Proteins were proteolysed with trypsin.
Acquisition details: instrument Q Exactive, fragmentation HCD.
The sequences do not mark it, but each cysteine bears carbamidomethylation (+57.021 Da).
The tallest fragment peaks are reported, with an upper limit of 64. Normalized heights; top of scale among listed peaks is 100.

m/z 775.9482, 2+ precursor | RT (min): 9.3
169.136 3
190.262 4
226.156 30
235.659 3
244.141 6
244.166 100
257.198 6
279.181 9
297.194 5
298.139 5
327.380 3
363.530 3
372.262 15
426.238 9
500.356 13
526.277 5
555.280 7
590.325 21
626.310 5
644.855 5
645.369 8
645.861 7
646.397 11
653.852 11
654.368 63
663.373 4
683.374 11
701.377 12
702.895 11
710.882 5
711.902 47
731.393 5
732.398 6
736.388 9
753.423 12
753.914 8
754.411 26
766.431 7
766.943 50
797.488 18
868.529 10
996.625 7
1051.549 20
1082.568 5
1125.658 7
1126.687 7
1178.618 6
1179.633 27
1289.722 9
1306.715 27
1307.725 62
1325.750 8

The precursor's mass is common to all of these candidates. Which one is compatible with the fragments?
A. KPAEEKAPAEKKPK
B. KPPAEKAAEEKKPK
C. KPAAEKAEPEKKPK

Selected: A, KPAEEKAPAEKKPK.

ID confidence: 99%
Fragment annotation: y2+ 244.17, b12++ 654.37, b12+ 1307.73, precursor-H2O++ 766.94, y13++ 711.90, b2+ 226.16, b11+ 1179.63, b7+ 754.41, b11++ 590.33, b10+ 1051.55, y7+ 797.49, y3+ 372.26, y4+ 500.36, b6+ 683.37, b13++ 702.90, y8+ 868.53, b3-H2O+ 279.18, b4+ 426.24, b12-H2O+ 1289.72, b12-H2O++ 645.37, y12+ 1325.75, b12-NH3++ 645.86, y9+ 996.63, y10+ 1125.66, b5+ 555.28, int(KK) 257.20, b10++ 526.28, b3+ 297.19, int(PAE) 298.14, y12++ 663.37